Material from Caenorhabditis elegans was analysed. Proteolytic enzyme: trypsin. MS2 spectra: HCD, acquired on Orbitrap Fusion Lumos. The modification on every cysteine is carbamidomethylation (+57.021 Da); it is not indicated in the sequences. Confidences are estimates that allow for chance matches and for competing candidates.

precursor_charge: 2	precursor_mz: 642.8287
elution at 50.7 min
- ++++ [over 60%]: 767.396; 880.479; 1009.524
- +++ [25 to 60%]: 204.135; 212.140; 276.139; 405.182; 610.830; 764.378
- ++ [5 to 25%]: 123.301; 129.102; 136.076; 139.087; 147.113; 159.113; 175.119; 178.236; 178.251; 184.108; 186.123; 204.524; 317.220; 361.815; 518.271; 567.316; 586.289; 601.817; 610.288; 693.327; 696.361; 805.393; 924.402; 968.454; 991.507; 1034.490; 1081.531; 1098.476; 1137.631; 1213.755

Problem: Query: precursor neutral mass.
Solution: With 1.00728 as the proton mass, (m/z − 1.00728) × 2 = 1283.643 Da.

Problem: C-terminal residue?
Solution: Lysine, written K.

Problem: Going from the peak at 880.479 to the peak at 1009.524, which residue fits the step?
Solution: The peaks are 129.045 apart, matching glutamate (E) with residue mass 129.043.

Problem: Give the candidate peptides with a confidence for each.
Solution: M(ox)KEIAESYLGK
Conf.: 99%

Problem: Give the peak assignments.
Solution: {"y1-H2O": 129.102, "imm. Y": 136.076, "y1": 147.113, "y2-H2O": 186.123, "y2": 204.135, "b2-CH4SO": 212.140, "b2": 276.139, "y3": 317.220, "b3": 405.182, "b4": 518.271, "y5": 567.316, "precursor-CH4SO^2": 610.830, "y6": 696.361, "y7": 767.396, "y8": 880.479, "y9-H2O": 991.507, "y9": 1009.524, "b9": 1081.531, "y10": 1137.631}

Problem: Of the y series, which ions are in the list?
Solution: y1, y2, y3, y5, y6, y7, y8, y9 and y10.

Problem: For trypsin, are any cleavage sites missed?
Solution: 1 left uncut: after K2.

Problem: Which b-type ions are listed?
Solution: b2, b3, b4 and b9.

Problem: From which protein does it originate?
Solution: Heat shock 70 kDa protein C (hsp-3, P27420), residues 158 to 168.